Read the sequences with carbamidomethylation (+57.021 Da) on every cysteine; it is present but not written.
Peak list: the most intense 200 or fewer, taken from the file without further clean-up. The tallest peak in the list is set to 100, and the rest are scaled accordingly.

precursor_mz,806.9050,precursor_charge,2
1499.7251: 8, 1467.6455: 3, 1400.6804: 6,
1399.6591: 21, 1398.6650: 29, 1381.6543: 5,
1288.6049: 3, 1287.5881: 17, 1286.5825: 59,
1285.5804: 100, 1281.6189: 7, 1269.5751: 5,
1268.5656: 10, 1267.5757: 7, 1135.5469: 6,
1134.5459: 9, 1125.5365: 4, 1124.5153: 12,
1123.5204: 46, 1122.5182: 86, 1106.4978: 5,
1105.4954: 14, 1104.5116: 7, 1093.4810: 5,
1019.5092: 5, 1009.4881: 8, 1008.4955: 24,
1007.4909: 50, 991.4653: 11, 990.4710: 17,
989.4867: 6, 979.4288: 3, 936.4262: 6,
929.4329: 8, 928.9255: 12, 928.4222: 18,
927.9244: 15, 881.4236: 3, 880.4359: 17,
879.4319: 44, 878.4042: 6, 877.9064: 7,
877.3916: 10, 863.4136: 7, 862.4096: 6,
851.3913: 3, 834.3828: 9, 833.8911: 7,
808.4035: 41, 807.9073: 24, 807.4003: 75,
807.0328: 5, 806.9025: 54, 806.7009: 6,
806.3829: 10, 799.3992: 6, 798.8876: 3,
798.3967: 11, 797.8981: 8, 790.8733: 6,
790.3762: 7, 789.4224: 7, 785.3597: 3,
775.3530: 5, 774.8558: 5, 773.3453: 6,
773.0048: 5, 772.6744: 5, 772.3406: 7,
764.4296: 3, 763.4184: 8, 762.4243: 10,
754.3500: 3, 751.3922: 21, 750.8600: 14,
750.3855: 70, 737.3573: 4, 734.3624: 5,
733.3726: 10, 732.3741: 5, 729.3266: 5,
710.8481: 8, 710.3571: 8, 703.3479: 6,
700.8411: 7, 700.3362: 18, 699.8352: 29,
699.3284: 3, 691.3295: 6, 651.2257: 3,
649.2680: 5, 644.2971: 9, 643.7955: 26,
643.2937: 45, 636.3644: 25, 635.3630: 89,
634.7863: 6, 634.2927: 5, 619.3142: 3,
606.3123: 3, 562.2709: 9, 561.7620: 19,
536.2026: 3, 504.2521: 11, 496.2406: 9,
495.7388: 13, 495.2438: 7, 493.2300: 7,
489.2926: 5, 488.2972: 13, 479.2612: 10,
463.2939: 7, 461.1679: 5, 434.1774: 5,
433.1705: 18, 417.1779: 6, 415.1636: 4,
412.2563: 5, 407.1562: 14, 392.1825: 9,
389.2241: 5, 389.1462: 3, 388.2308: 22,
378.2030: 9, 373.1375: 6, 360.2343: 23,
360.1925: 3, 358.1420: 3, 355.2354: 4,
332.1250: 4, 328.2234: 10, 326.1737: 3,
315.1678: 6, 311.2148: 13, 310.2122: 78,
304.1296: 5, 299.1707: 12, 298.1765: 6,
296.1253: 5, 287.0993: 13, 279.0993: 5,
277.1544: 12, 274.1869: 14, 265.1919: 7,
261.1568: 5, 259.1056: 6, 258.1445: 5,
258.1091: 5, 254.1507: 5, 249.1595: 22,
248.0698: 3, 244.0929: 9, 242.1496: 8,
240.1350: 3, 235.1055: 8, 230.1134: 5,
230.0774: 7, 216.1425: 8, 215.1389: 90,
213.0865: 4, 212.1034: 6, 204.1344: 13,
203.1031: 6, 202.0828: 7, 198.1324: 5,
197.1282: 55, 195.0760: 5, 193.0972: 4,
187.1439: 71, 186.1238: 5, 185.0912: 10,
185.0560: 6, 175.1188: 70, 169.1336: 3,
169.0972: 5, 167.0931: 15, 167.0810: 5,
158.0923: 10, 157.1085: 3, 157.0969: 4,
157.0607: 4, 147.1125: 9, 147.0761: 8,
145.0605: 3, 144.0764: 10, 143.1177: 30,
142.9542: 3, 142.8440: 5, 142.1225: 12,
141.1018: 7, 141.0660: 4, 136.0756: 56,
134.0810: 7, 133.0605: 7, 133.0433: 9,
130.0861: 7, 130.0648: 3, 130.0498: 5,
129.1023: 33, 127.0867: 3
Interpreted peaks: {"136.0756": "imm. Y", "157.1085": "y1-H2O", "158.0923": "y1-NH3", "175.1188": "y1", "186.1238": "internal GK", "187.1439": "a2", "197.1282": "b2-H2O", "198.1324": "b2-H2O 13C", "215.1389": "b2", "216.1425": "b2 13C", "230.1134": "internal QE-CO", "244.0929": "internal DQ", "249.1595": "internal IY-CO", "258.1091": "internal QE", "277.1544": "internal IY", "279.0993": "internal YD", "310.2122": "b3-H2O", "311.2148": "b3-H2O 13C", "328.2234": "b3", "360.1925": "internal TIY-H2O", "360.2343": "y3", "373.1375": "internal DQE", "378.2030": "internal TIY", "392.1825": "internal IYD", "407.1562": "internal YDQ", "488.2972": "y4", "493.2300": "internal TIYD", "495.2438": "y8-H2O^2", "495.7388": "y8-NH3^2", "496.2406": "y8-NH3^2 13C", "504.2521": "y8^2", "536.2026": "internal YDQE", "561.7620": "y9^2", "606.3123": "b5", "634.2927": "y10-H2O^2", "634.7863": "y10-NH3^2", "635.3630": "y5", "636.3644": "y5 13C", "643.2937": "y10^2", "643.7955": "y10^2 13C", "644.2971": "y10^2 13C2", "691.3295": "y11-NH3^2", "699.8352": "y11^2", "700.3362": "y11^2 13C", "700.8411": "y11^2 13C2", "750.3855": "y6", "751.3922": "y6 13C", "797.8981": "parent-H2O^2", "798.3967": "parent-H2O^2 13C", "806.9025": "parent^2", "807.4003": "parent^2 13C", "807.9073": "parent^2 13C2", "808.4035": "parent^2 13C3", "862.4096": "y7-NH3", "863.4136": "b7", "879.4319": "y7", "880.4359": "y7 13C", "989.4867": "y8-H2O", "990.4710": "y8-NH3", "1007.4909": "y8", "1008.4955": "y8 13C", "1104.5116": "y9-H2O", "1105.4954": "y9-NH3", "1106.4978": "y9-NH3 13C", "1122.5182": "y9", "1123.5204": "y9 13C", "1124.5153": "y9 13C2", "1267.5757": "y10-H2O", "1268.5656": "y10-NH3", "1269.5751": "y10-NH3 13C", "1285.5804": "y10", "1286.5825": "y10 13C", "1287.5881": "y10 13C2", "1398.6650": "y11", "1399.6591": "y11 13C", "1499.7251": "y12"}
Peptide call: ITIYDQEN(deam)FQGKR
How sure: 0.99
PTMs: deamidation on N8 | Elemental formula: C71H109N19O24 | Monoisotopic mass: 1611.7893 Da | Precursor error: +3.8 ppm | Explained intensity: 68% | Cleavages seen: 11 of 12 | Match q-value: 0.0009 | Order not shown by the fragments: G11-K12

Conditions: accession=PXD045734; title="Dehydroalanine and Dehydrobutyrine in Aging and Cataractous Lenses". The sample was taken from Homo sapiens. Experimental condition: material: lens fiber cells; extract: urea-insoluble fraction; lens region: outer nucleus. Proteins were digested with trypsin. How were the spectra acquired? On Q Exactive, using HCD.